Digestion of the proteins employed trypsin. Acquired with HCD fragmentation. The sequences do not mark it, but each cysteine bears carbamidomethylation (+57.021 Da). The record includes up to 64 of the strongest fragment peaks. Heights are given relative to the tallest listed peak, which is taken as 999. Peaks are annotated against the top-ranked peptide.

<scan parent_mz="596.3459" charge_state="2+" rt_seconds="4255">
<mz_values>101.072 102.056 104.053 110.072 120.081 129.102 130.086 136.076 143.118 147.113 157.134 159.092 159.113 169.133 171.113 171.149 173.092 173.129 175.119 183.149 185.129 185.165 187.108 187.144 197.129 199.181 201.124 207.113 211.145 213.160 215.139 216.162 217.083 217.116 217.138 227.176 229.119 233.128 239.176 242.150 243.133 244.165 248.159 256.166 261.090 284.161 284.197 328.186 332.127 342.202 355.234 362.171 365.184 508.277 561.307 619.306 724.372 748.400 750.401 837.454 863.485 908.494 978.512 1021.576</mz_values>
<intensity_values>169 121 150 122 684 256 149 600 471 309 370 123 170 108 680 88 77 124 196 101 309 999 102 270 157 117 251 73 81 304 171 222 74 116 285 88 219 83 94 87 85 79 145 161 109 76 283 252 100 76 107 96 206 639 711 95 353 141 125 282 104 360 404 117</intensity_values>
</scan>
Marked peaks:
m/z 147.11: y1
m/z 365.18: y3
m/z 561.31: y5
m/z 724.37: y6
m/z 837.45: y7
m/z 908.49: y8
m/z 1021.58: y9
m/z 171.11: b2
m/z 284.20: b3
m/z 355.23: b4
m/z 129.10: y1-H2O
m/z 130.09: y1-NH3
m/z 143.12: a2
m/z 256.17: internal-ALA
m/z 284.16: internal-PVS
m/z 104.05: imm M
m/z 136.08: imm Y
Peptide candidates:
#1 VALALYPVSMK (very strong)
Formula: C56H94N12O14S; Calculated mass: 1190.6733 Da; Intensity explained: 37%; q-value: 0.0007; Neutral mass: 1190.677 Da; Order not fixed by the main ion series: V1-A2, P7-V8, S9-M10